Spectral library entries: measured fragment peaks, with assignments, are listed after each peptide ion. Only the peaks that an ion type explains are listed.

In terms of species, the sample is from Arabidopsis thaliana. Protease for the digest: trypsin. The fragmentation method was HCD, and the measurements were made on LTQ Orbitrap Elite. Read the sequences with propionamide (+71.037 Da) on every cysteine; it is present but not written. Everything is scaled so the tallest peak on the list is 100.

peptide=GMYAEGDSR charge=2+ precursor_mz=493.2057
102.056/1 (imm. E),
104.053/4 (imm. M),
136.076/100 (imm. Y),
158.093/3 (y1-NH3),
161.075/31 (a2),
173.093/1 (internal-AE-CO),
175.120/5 (y1),
189.070/13 (b2),
201.087/2 (internal-AE),
207.113/13 (internal-YA-CO),
235.108/8 (internal-YA),
245.125/4 (y2-NH3),
262.152/42 (y2),
352.133/9 (b3),
360.151/1 (y3-NH3),
364.151/1 (internal-YAE),
373.136/1 (internal-AEGD),
377.182/2 (y3),
417.173/3 (y4-NH3),
434.200/22 (y4),
545.231/4 (y5-H2O),
546.218/2 (y5-NH3),
563.243/38 (y5),
616.272/2 (y6-H2O),
617.253/2 (y6-NH3),
634.280/68 (y6),
779.336/1 (y7-H2O),
780.318/1 (y7-NH3),
797.344/48 (y7)
Est. probability: 99%